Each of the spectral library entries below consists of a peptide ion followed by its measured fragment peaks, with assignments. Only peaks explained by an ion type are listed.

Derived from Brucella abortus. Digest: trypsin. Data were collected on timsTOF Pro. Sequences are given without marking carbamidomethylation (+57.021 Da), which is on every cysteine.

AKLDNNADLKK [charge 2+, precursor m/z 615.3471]
275.2069	2	y2
313.2229	2	b3
388.2921	6	y3
428.2516	2	b4
503.3207	2	y4
574.3611	1	y5
606.3362	4	precursor-18^2
802.4407	5	y7
842.4036	6	b8
917.4656	7	y8
955.4866	2	b9
1012.5428	2	y9-18
1030.5562	17	y9
1083.5786	5	b10
1158.6471	7	y10
1229.6866	100	precursor
Probability correct: 99%

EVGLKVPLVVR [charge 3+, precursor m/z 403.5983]
257.1629	6	y2-17
274.1883	3	y2
292.2004	4	y5^2
373.2568	57	y3
469.3142	5	y4-17
486.3409	49	y4
566.3702	6	y5-17
583.3932	100	y5
608.3760	59	b6-18
665.4417	5	y6-17
682.4684	16	y6
Probability correct: 99%

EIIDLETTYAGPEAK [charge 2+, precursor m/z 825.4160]
215.1375	19	a2
243.1323	22	b2
444.2463	44	y4
471.2411	54	b4
501.2696	100	y5
572.2951	25	y6
584.3333	25	b5
713.3776	41	b6
735.3679	77	y7
836.4137	24	y8
937.4646	80	y9
1066.5022	61	y10
1179.5859	19	y11
1294.6071	21	y12
1295.6122	25	y12 iso1
1407.7023	38	y13
Probability correct: 99%